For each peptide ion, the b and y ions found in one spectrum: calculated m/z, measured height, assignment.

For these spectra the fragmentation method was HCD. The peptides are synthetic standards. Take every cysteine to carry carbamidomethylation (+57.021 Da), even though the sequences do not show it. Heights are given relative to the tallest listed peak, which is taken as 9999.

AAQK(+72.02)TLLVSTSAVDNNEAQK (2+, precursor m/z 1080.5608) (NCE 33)
(143.081 : 853)[b2] (147.113 : 2203)[y1] (271.140 : 2181)[b3] (275.171 : 874)[y2]
(346.208 : 2174)[y3] (471.256 : 2480)[b4] (475.251 : 1256)[y4] (572.304 : 1770)[b5]
(589.294 : 1858)[y5] (622.348 : 842)[b12 2+] (685.388 : 2207)[b6] (703.337 : 4819)[y6]
(798.472 : 2104)[b7] (818.364 : 4438)[y7] (897.540 : 694)[b8] (917.432 : 2381)[y8]
(988.469 : 2135)[y9] (1075.501 : 3403)[y10] (1176.549 : 2259)[y11] (1263.581 : 9999)[y12]
(1362.650 : 4760)[y13] (1475.734 : 3388)[y14] (1588.818 : 1363)[y15] (1689.865 : 1327)[y16]

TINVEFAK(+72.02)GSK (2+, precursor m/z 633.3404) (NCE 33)
(147.113 : 1030)[y1] (215.139 : 3559)[b2] (234.145 : 479)[y2] (291.166 : 1987)[y3]
(329.182 : 3598)[b3] (355.198 : 424)[y6 2+] (428.250 : 386)[b4] (491.282 : 3073)[y4]
(562.320 : 2005)[y5] (709.388 : 3545)[y6] (838.430 : 7109)[y7] (937.499 : 3361)[y8]
(1051.542 : 9999)[y9]

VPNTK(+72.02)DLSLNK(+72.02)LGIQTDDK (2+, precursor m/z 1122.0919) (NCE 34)
(147.113 : 4206)[y1] (197.128 : 7138)[b2] (262.140 : 3361)[y2] (311.171 : 2700)[b3]
(377.167 : 1526)[y3] (412.219 : 2068)[b4] (478.214 : 5214)[y4] (606.273 : 3935)[y5]
(719.357 : 2350)[y6] (727.362 : 2754)[b6] (776.378 : 9999)[y7] (889.463 : 3872)[y8]
(1089.579 : 2235)[y9] (1203.622 : 2021)[y10] (1316.706 : 1378)[y11] (1467.805 : 4885)[b12]
(1516.822 : 1507)[y13] (1631.849 : 1338)[y14]

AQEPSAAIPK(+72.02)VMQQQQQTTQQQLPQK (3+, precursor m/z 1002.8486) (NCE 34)
(147.113 : 687)[y1] (200.103 : 1909)[b2] (329.146 : 1134)[b3] (372.224 : 9999)[y3]
(485.308 : 1075)[y4] (613.367 : 678)[y5] (655.305 : 1715)[b7] (741.425 : 1106)[y6]
(768.389 : 2236)[b8] (869.484 : 792)[y7] (970.532 : 844)[y8] (1071.552 : 2079)[y17 2+]
(1071.579 : 2079)[y9] (1199.638 : 961)[y10]

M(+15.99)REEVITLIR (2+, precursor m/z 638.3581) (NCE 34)
(175.119 : 9999)[y1] (288.203 : 1030)[y2] (438.218 : 557)[b7 2+] (502.335 : 580)[y4]
(564.840 : 1060)[y9 2+] (615.419 : 1150)[y5] (714.487 : 1257)[y6] (774.381 : 731)[b6]
(843.530 : 1346)[y7] (875.429 : 617)[b7] (972.572 : 2761)[y8] (988.513 : 849)[b8]
(1101.597 : 564)[b9]

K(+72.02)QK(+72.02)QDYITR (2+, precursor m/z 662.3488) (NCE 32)
(175.119 : 3776)[y1] (276.167 : 4172)[y2] (329.182 : 7079)[b2] (389.251 : 1567)[y3]
(398.203 : 399)[y6 2+] (529.298 : 2185)[b3] (552.314 : 3291)[y4] (562.291 : 693)[y8 2+]
(575.293 : 146)[b8 2+] (667.341 : 3813)[y5] (772.384 : 408)[b5] (795.400 : 5073)[y6]
(935.447 : 270)[b6] (995.516 : 9999)[y7] (1048.531 : 56)[b7] (1123.574 : 1948)[y8]

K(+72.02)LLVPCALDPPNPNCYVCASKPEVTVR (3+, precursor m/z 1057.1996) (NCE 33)
(175.119 : 1993)[y1] (314.207 : 4167)[b2] (427.292 : 7953)[b3] (474.303 : 447)[y4]
(526.360 : 641)[b4] (700.399 : 2124)[y6] (828.494 : 491)[y7] (915.526 : 348)[y8]
(947.451 : 876)[y16 2+] (1102.017 : 9999)[y19 2+] (1893.895 : 642)[y16]

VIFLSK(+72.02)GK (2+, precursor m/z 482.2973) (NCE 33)
(147.113 : 615)[y1] (204.134 : 1260)[y2] (213.160 : 3034)[b2] (360.228 : 410)[b3]
(404.250 : 2394)[y3] (491.282 : 5366)[y4] (604.366 : 3491)[y5] (751.435 : 9999)[y6]
(864.519 : 815)[y7]

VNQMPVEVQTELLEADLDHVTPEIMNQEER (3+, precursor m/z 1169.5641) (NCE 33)
(175.119 : 2153)[y1] (214.119 : 2649)[b2] (304.162 : 887)[y2] (342.177 : 9999)[b3]
(473.218 : 1011)[b4] (675.306 : 642)[y5] (806.346 : 901)[y6] (913.423 : 477)[y15 2+]
(919.430 : 460)[y7] (948.941 : 415)[y16 2+] (1013.463 : 309)[y17 2+] (1070.005 : 312)[y18 2+]
(1126.547 : 598)[y19 2+] (1126.556 : 598)[b10] (1145.526 : 5239)[y9] (1191.068 : 328)[y20 2+]
(1241.592 : 972)[y21 2+] (1246.573 : 4450)[y10] (1305.621 : 402)[y22 2+] (1345.642 : 1421)[y11]
(1355.155 : 532)[y23 2+] (1419.677 : 560)[y24 2+] (1482.701 : 1604)[y12] (1517.737 : 1907)[y26 2+]
(1597.728 : 578)[y13] (1710.812 : 767)[y14]

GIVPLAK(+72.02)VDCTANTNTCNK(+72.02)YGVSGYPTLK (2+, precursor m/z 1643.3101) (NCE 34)
(171.113 : 1276)[b2] (260.197 : 1440)[y2] (270.181 : 792)[b3] (458.297 : 9999)[y4]
(678.382 : 2169)[y6] (751.471 : 2134)[b7] (765.414 : 4631)[y7] (850.540 : 972)[b8]
(921.504 : 3974)[y9] (1084.567 : 2646)[y10]